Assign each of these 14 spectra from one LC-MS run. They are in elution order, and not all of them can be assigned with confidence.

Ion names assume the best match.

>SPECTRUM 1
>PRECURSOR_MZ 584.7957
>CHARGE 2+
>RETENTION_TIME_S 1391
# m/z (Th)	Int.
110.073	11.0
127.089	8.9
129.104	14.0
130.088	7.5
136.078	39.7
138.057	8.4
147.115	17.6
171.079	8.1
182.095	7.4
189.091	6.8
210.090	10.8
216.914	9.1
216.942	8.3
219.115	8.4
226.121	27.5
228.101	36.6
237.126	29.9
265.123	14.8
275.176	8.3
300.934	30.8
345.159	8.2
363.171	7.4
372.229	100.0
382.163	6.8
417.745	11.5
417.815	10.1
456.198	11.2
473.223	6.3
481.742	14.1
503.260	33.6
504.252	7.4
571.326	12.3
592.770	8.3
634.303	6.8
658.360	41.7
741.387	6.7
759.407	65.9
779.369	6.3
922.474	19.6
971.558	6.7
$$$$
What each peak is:
y1 +K 147.12
y2 +Q 275.18
y3 +P 372.23
y5 +AQ 571.33
y6 +S 658.36
y7 +T 759.41
y8 +Y 922.47
y1-H2O 129.10
y1-NH3 130.09
y9-H2O(2+) 503.26
b3-H2O 228.10
internal-ST-H2O 171.08
internal-ST 189.09
internal-QP 226.12
internal-TY-CO 237.13
internal-TY 265.12
imm Y 136.08
Candidate sequences:
  GSTYTSAQPQK picked at isotope +1 (confidence 99%)
Elemental formula: C49H78N14O19 | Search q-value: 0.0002 | Species: Carnobacterium maltaromaticum | Stretches of unproven order: G1-T3, A7-Q8

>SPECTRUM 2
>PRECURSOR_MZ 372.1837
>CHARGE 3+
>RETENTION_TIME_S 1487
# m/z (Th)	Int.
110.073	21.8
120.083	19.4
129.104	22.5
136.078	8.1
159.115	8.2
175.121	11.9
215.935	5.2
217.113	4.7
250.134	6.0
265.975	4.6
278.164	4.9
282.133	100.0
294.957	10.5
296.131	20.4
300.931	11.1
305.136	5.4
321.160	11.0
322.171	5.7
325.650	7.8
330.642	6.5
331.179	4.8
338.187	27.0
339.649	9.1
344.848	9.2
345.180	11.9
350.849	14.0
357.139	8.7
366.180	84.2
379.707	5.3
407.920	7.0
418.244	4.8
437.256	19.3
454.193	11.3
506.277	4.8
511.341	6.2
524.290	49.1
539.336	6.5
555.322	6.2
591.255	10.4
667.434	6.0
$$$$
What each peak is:
y1 +R 175.12
y2 +Y 338.19
y3 +V 437.26
y4 +S 524.29
y5(2+) +H 331.18
y6(2+) +P 379.71
b3 +C[Pyro-carbamidomethyl]GR 357.14
b4 +P 454.19
b5 +H 591.26
b5(2+) 296.13
b6(2+) +S 339.65
y2-NH3 321.16
y4-H2O 506.28
y5-H2O(2+) 322.17
b6-H2O(2+) 330.64
precursor-H2O(3+) 366.18
imm H 110.07
imm Y 136.08
Candidate sequences:
  C[Pyro-carbamidomethyl]GRPHSVYR (confidence 70%)
  anything else (confidence 30%)

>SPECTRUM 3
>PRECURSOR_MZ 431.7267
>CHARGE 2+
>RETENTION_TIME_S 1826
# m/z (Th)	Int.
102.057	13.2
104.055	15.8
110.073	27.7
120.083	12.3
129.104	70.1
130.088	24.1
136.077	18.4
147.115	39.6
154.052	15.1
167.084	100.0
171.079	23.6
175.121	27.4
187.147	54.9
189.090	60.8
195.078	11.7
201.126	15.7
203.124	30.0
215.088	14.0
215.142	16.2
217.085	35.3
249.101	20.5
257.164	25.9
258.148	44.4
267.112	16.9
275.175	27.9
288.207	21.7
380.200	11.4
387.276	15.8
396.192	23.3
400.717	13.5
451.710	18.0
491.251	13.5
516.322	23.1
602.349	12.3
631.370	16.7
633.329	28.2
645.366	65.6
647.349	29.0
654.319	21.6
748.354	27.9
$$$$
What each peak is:
y1 +R 175.12
y2 +L 288.21
y3 +V 387.28
y4 +E 516.32
y5 +E 645.37
b2 +SE 217.09
a2 189.09
imm E 102.06
Candidate sequences:
  SEEEVLR picked at isotope +1 (confidence 98%)
Elemental formula: C35H60N10O15 | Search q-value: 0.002 | Species: Carnobacterium maltaromaticum | Stretches of unproven order: S1-E2

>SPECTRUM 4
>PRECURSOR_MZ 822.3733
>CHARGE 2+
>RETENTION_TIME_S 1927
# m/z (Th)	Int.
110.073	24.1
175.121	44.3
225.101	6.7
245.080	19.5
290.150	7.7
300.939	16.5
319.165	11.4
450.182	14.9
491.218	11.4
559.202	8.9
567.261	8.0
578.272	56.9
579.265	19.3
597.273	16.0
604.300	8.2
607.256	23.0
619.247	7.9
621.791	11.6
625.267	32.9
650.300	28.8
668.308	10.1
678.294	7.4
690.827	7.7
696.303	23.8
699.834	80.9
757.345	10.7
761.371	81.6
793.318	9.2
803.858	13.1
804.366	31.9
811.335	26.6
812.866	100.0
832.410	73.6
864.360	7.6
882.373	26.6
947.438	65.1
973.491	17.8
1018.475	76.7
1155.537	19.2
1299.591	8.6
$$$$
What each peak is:
y1 +R 175.12
y2 +D 290.15
y3 +C[Carbamidomethyl] 450.18
y6 +PTL 761.37
y7 +A 832.41
y8 +D 947.44
y9 +A 1018.48
y10 +H 1155.54
y10(2+) 578.27
y11(2+) +S 621.79
y12 +G 1299.59
y12(2+) 650.30
y13(2+) +V 699.83
y14(2+) +D 757.35
b2 +ED 245.08
b6 625.27
b7 +A 696.30
b8 +D 811.34
b9 +A 882.37
y13-H2O(2+) 690.83
b6-H2O 607.26
b7-H2O 678.29
b8-H2O 793.32
b9-H2O 864.36
a6 597.27
a7 668.31
precursor-H2O(2+) 812.87
internal-SH 225.10
imm H 110.07
Candidate sequences:
  EDVGSHADAPTLC[Carbamidomethyl]DR picked at isotope +1 (confidence 99%)
Elemental formula: C65H103N21O27S | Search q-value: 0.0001 | Species: Carnobacterium maltaromaticum | Stretches of unproven order: P10-L12

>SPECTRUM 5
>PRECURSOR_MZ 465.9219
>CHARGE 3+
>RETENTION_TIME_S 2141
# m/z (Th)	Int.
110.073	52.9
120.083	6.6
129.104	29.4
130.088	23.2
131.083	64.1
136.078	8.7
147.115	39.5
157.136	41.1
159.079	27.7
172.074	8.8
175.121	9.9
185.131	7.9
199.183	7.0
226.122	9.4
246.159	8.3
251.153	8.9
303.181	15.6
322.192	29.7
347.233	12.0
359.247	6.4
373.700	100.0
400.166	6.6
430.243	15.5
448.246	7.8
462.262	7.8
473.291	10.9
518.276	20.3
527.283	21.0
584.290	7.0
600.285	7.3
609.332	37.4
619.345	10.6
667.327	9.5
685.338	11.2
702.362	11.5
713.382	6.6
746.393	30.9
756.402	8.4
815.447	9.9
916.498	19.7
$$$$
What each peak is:
y1 +R 175.12
y2 +A 246.16
y3 +L 359.25
y4 +N 473.29
y6 +ND 702.36
y7 +L 815.45
y8 +T 916.50
y9(2+) +H 527.28
y11(2+) +AI 619.35
b2 +SA 159.08
y6-NH3 685.34
y9-H2O(2+) 518.28
a2 131.08
internal-AIH 322.19
imm H 110.07
Candidate sequences:
  SAAIHTLNDNLAR (confidence 99%)
Elemental formula: C58H98N20O20 | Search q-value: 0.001 | Species: Carnobacterium maltaromaticum | Stretches of unproven order: S1-A2, A3-I4, N8-D9

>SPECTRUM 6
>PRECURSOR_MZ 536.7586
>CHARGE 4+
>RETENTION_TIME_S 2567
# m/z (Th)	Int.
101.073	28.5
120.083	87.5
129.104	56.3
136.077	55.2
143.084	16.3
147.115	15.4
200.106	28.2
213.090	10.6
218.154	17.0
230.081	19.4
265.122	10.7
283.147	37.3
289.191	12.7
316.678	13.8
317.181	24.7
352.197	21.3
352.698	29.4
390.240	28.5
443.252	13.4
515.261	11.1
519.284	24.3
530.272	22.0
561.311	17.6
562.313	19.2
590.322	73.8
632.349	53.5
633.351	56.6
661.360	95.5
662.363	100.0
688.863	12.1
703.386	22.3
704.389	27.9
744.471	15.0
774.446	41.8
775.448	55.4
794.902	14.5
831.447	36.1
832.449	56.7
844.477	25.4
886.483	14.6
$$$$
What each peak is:
y1 +K 147.12
y5 562.31
y12(2+) 688.86
y14(2+) +PD 794.90
y14(3+) 530.27
y1-H2O 129.10
a2 283.15
imm F 120.08
imm Y 136.08
Candidate sequences:
  FYEDPDTGIKYDHLMNGK picked at isotope +1 (confidence 60%)
  anything else (confidence 40%)

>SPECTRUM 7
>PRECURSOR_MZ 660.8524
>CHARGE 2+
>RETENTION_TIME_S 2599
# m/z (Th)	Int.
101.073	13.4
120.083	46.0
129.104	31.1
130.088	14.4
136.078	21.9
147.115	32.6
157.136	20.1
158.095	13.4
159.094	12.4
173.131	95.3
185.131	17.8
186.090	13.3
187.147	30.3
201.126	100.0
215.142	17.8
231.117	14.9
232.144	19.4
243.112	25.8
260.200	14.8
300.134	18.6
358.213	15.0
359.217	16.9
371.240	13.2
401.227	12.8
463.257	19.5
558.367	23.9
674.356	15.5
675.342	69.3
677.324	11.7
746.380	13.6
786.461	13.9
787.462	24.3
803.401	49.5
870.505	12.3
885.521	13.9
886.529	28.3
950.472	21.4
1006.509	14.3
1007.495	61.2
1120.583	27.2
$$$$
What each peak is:
y1 +K 147.12
y5 463.26
y7 +PN[Deamidated] 675.34
y8 +A 746.38
y9 +G 803.40
y10 +F 950.47
y11 +G 1007.50
y12 +I 1120.58
b2 +TV 201.13
y1-H2O 129.10
y1-NH3 130.09
a2 173.13
imm F 120.08
Candidate sequences:
  TVIGFGAPN[Deamidated]AGTSK (confidence 98%)
Elemental formula: C58H93N15O20 | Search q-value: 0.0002 | Species: Carnobacterium maltaromaticum | Stretches of unproven order: T1-V2, P8-N9, A10-S13

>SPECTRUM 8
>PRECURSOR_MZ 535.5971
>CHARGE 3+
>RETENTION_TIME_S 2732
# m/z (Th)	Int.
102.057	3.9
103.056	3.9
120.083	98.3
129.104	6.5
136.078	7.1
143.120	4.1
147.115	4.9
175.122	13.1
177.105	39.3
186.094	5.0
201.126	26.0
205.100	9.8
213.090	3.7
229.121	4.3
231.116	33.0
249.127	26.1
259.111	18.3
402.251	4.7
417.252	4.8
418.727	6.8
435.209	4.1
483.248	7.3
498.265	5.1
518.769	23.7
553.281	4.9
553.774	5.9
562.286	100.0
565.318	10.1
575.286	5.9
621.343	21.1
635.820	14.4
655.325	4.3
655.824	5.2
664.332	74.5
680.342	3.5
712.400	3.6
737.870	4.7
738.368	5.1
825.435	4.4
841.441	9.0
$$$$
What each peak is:
y1 +R 175.12
y3 +LN 402.25
y4 +Y 565.32
y5 +D 680.34
y6(2+) +R 418.73
y7(2+) +E 483.25
y8(2+) +A 518.77
y9(2+) +S 562.29
y10(2+) +F 635.82
y11(2+) +G 664.33
y12(2+) +F 737.87
y9-H2O(2+) 553.28
y9-NH3(2+) 553.77
y11-H2O(2+) 655.33
y11-NH3(2+) 655.82
b2-H2O 259.11
a1 102.06
a2 249.13
internal-FG-CO 177.11
internal-FG 205.10
imm F 120.08
imm Y 136.08
y12(2+) M+1 738.37
Candidate sequences:
  EFGFSAERDYLNR picked at isotope +1 (confidence 99%)
Elemental formula: C71H102N20O23 | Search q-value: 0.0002 | Species: Carnobacterium maltaromaticum | Stretches of unproven order: L11-N12

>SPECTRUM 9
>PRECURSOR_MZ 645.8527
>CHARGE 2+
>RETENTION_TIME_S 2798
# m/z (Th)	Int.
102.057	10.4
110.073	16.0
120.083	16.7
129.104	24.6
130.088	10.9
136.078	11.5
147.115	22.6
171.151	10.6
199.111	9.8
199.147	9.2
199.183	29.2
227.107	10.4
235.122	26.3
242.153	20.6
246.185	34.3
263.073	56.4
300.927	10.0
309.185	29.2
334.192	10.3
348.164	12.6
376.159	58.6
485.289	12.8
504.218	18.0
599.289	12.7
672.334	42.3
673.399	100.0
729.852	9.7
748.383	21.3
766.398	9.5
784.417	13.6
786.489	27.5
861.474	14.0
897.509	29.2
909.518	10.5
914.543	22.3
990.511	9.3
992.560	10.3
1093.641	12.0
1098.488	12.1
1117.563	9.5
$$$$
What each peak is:
y1 +K 147.12
y7 673.40
y8 +L 786.49
y9 +Q 914.54
b2 +M[Oxidation]D 263.07
b3 +I 376.16
b4 +Q 504.22
y1-H2O 129.10
y1-NH3 130.09
y9-NH3 897.51
b5-H2O 599.29
a3 348.16
internal-IQ 242.15
Candidate sequences:
  M[Oxidation]DIQLPGTSLAK picked at isotope +1 (confidence 90%)
Elemental formula: C55H96N14O19S | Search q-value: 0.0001 | Species: Carnobacterium maltaromaticum | Stretches of unproven order: M1-D2, P6-A11

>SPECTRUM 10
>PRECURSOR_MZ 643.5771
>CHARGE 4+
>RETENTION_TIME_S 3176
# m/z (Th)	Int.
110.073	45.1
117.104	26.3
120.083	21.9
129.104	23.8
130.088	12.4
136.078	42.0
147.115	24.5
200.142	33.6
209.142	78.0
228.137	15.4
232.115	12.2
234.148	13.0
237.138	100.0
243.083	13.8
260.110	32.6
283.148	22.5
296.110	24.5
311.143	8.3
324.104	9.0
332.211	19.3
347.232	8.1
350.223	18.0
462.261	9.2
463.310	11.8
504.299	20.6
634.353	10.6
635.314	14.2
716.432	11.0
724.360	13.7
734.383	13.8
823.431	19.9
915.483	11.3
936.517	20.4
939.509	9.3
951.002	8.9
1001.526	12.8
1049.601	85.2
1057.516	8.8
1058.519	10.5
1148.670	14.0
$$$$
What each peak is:
y1 +K 147.12
y6 716.43
y8(2+) +YK 504.30
y15(2+) 915.48
y16(2+) +A 951.00
y17(2+) +T 1001.53
b2 +VC[Carbamidomethyl] 260.11
y1-H2O 129.10
y1-NH3 130.09
a2 232.12
imm H 110.07
imm F 120.08
imm Y 136.08
Candidate sequences:
  VC[Carbamidomethyl]YFTAN[Deamidated]HIDNIDYKDVELLK (confidence 45%)
  VC[Carbamidomethyl]YFTANHIDN[Deamidated]IDYKDVELLK (confidence 40%)
  anything else (confidence 15%)
Species: Carnobacterium maltaromaticum

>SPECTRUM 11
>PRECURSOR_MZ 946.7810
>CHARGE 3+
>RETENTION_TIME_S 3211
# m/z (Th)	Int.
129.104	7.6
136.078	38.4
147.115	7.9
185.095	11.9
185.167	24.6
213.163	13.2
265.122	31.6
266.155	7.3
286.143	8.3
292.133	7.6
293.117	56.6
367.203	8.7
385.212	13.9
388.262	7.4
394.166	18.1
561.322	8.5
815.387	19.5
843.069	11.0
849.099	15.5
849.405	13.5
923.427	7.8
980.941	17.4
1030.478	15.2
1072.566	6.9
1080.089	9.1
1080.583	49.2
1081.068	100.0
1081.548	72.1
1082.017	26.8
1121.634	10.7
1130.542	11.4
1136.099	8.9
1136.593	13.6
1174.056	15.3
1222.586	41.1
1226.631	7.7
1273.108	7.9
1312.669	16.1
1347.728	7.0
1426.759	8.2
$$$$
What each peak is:
y1 +K 147.12
y3 +QL 388.26
y14(2+) 923.43
y15(2+) +D 980.94
y16(2+) +V 1030.48
y18(2+) +VT 1130.54
y19(2+) +S 1174.06
y20(2+) +P 1222.59
y20(3+) 815.39
y21(2+) +T 1273.11
b2 +YE 293.12
b3 +T 394.17
y1-H2O 129.10
a2 265.12
internal-TPS 286.14
internal-TPSV 385.21
imm Y 136.08
Candidate sequences:
  YETPSVTVDNVMFC[Carbamidomethyl]YNREEDQLK picked at isotope +1 (confidence 90%)
Elemental formula: C122H185N31O43S2 | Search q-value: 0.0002 | Species: Carnobacterium maltaromaticum | Stretches of unproven order: Y1-E2, V6-T7, N10-D20, Q21-L22

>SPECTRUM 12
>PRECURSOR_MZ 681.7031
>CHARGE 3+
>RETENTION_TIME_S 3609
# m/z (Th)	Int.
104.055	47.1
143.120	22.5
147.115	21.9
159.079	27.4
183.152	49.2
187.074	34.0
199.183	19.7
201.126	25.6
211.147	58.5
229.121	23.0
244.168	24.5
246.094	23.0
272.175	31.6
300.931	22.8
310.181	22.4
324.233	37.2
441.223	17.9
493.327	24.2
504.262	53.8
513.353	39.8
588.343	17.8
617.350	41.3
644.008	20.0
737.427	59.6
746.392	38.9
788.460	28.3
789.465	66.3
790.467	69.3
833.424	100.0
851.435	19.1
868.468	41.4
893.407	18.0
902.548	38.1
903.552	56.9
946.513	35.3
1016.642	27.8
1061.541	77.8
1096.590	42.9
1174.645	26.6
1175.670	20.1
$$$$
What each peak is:
y1 +K 147.12
y2 +Y 310.18
y4 +GH 504.26
y5 +I 617.35
y6 +E 746.39
y7 +S 833.42
y8 +L 946.51
y9 +D 1061.54
b2 +LP 211.15
b3 +L 324.23
b7 737.43
b8 +M 868.47
b10 +LD 1096.59
b8-NH3 851.44
a2 183.15
internal-EG-CO 159.08
internal-EG 187.07
internal-LS 201.13
internal-LD 229.12
internal-NM 246.09
imm M 104.06
Candidate sequences:
  LPLLEGNMLDLSEIGHYK picked at isotope +1 (confidence 98%)
Elemental formula: C92H148N22O28S | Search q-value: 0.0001 | Species: Carnobacterium maltaromaticum | Stretches of unproven order: L1-P2, L4-N7, G15-H16

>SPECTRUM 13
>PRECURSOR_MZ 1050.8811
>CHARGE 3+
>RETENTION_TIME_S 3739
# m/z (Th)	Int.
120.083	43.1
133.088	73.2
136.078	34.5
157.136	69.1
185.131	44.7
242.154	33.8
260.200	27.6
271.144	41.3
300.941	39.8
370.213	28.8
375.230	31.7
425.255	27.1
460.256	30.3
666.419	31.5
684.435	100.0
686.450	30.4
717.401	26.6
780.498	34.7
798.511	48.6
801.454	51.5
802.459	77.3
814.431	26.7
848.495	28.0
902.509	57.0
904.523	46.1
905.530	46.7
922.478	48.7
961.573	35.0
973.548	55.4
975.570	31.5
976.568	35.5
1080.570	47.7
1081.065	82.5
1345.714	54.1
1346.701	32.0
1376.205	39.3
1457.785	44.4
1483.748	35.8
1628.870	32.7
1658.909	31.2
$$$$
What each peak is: no ion series assigned
Candidate sequences: no reliable match

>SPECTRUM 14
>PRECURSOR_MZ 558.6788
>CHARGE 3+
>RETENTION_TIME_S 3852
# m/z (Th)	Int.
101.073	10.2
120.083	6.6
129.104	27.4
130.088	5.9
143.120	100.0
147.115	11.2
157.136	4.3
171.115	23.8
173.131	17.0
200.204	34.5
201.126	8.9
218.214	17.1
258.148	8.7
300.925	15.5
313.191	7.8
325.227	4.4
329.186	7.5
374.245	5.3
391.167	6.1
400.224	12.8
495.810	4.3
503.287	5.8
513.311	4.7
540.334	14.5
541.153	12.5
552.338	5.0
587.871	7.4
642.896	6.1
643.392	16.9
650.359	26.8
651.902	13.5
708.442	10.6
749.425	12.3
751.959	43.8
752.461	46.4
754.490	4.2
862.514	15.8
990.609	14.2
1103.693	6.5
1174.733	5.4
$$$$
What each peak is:
y1 +K 147.12
y3 +NL 374.25
y4 +E 503.29
y5 +F 650.36
y6 +V 749.43
y7 +L 862.51
y8 +K 990.61
y8(2+) 495.81
y9 +I 1103.69
y10 +A 1174.73
y10(2+) 587.87
y11(2+) +Q 651.90
y12(2+) +L 708.44
y13(2+) +S 751.96
b2 +GL 171.12
b3 +S 258.15
y1-H2O 129.10
y1-NH3 130.09
y11-H2O(2+) 642.90
y11-NH3(2+) 643.39
a2 143.12
precursor-H2O(3+) 552.34
internal-LS-CO 173.13
internal-LS 201.13
internal-LQA 313.19
internal-SLQ 329.19
internal-FEN 391.17
internal-SLQA 400.22
imm Q 101.07
imm F 120.08
y13(2+) M+1 752.46
Candidate sequences:
  GLSLQAIKLVFENLK picked at isotope +1 (confidence 99%)
Elemental formula: C78H133N19O21 | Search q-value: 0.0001 | Species: Carnobacterium maltaromaticum | Stretches of unproven order: G1-L2, N13-L14

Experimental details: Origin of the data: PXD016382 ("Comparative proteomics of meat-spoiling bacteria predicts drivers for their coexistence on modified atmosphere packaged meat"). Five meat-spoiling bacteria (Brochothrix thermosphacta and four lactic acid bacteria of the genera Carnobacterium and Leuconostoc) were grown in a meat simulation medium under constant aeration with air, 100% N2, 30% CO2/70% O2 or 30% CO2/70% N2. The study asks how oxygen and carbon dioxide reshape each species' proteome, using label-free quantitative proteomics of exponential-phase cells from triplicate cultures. Experimental condition: material: bacterial cells; medium: meat simulation medium; time: exponential growth phase. The digestion used trypsin. Spectra from Q Exactive HF-X, fragmentation method HCD.